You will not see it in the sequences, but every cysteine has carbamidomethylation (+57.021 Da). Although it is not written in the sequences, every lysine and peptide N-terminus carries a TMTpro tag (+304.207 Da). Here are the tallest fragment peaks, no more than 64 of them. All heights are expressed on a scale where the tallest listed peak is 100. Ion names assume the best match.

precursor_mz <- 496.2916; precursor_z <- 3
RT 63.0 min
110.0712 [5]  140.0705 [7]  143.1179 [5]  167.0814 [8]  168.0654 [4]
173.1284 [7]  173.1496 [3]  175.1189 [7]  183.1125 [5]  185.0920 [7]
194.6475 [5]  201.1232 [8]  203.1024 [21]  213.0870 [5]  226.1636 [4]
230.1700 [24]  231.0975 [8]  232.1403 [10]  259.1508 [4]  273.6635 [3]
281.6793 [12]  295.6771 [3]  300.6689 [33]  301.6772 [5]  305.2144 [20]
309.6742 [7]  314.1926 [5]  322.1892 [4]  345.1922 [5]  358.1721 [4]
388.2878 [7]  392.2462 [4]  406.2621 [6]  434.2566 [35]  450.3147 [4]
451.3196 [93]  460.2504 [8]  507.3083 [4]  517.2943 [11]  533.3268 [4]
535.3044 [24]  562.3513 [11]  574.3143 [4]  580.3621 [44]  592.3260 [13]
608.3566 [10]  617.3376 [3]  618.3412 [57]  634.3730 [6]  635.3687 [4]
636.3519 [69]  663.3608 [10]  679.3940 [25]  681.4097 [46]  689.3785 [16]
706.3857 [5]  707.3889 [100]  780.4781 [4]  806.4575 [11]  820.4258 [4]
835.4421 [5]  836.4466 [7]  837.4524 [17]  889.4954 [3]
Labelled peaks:
451.3196  y1 +K
226.1636  y1^2
580.3621  y2 +E
681.4097  y3 +T
780.4781  y4 +V
434.2566  b1 +E
535.3044  b2 +T
636.3519  b3 +T
707.3889  b4 +A
806.4575  b5 +V
562.3513  y2-H2O
281.6793  y2-H2O^2
517.2943  b2-H2O
618.3412  b3-H2O
689.3785  b4-H2O
889.4954  b6-H2O
406.2621  a1
507.3083  a2
608.3566  a3
679.3940  a4
173.1284  internal-VT-CO
183.1125  internal-VT-H2O
185.0920  internal-TT-H2O
201.1232  internal-VT
203.1024  internal-TT
213.0870  internal-TE-H2O
231.0975  internal-TE
305.2144  intact tag
Best hit: ETTAVTEK
Confidence: almost certain
Bond coverage: 7 of 7 | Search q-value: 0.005 | Source protein: Titin (TTN, Q8WZ42) | Location: 1041-1048 | Protein's organism: Homo sapiens | Stretches of unproven order: none

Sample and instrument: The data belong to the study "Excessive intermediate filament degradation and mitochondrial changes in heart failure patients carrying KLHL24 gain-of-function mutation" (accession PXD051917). The biological source of the sample is Homo sapiens. Enzymatic digestion was performed using trypsin. The instrument in this experiment was Orbitrap Exploris 480; ions were fragmented by HCD.